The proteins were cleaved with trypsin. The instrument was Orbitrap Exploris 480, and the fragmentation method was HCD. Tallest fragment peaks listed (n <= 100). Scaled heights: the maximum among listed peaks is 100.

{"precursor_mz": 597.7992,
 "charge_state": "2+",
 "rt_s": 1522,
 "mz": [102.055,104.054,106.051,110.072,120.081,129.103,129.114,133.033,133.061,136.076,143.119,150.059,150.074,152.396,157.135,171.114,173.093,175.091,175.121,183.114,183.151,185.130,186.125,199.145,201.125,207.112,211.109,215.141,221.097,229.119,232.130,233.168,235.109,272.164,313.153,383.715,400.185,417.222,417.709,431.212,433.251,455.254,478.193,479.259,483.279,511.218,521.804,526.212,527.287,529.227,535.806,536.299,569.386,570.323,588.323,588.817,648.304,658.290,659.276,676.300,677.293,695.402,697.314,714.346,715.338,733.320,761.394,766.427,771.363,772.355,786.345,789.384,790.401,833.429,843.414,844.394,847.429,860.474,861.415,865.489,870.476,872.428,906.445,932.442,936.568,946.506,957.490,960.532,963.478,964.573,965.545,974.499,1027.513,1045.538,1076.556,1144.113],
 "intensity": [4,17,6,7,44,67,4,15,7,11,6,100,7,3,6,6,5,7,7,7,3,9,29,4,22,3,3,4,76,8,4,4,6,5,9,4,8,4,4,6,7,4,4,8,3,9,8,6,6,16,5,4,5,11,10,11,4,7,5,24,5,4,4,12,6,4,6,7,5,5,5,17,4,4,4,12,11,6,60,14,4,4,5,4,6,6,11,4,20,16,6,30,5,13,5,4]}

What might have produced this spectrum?
#1 GKPTNSEFIAM, 99%

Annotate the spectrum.
150.059 y1, 221.097 y2, 861.415 b8, 120.081 imm F, 974.499 b9, 186.125 b2, 676.300 int PTNSEF, 104.054 imm M, 529.227 int PTNSE, 1045.538 b10, 844.394 b8-NH3, 714.346 b7, 313.153 int PTN, 400.185 int PTNS, 431.212 b8++, 946.506 a9, 102.055 imm E, 478.193 int NSEF

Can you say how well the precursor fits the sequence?
Taking 597.7948 as the calculated m/z, the error equals +7.4 ppm.

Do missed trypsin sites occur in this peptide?
It has none.

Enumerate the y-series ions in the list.
y1 and y2.

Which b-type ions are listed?
b2, b7, b8, b9 and b10.